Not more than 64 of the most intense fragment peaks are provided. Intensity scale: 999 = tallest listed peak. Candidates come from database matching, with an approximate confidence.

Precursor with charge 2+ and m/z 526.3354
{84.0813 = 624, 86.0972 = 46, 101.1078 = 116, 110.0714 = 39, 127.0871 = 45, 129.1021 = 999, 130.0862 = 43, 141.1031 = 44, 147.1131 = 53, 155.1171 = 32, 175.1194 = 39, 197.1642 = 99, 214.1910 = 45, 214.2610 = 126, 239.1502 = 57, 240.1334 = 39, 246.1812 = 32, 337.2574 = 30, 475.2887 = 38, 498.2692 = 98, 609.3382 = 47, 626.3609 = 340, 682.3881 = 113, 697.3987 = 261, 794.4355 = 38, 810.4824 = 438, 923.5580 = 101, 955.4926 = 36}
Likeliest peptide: KLIEK[+43.0058]HIK
Confidence: probable, 85%
Mods: carbamylation on K5 | Chemical formula: C48H86N14O12 | Monoisotopic mass: 1050.6550 Da | Precursor mass error: +1.2 ppm | Matched intensity: 70% | Cleavages seen: 4 of 7 | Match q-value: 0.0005 | Protein: Palmitoyl-protein thioesterase 1 (DPMN_073925, A0A9D3YHP5) | Precursor neutral mass: 1050.656 Da | Order taken from the database: E4-I7
Fragment ions: 147.1131 -> y(1), 697.3987 -> y(5), 810.4824 -> y(6), 923.5580 -> y(7), 129.1021 -> y(1)-H2O, 130.0862 -> y(1)-NH3, 337.2574 -> b(3)-H2O, 101.1078 -> a(1), 214.1910 -> a(2), 84.0813 -> immonium K-NH3, 86.0972 -> immonium L/I, 110.0714 -> immonium H

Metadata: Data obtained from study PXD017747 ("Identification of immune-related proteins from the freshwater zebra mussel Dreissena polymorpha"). Sampled organism(s): Dreissena polymorpha. Cleavage enzyme: trypsin. The instrument was Q Exactive HF.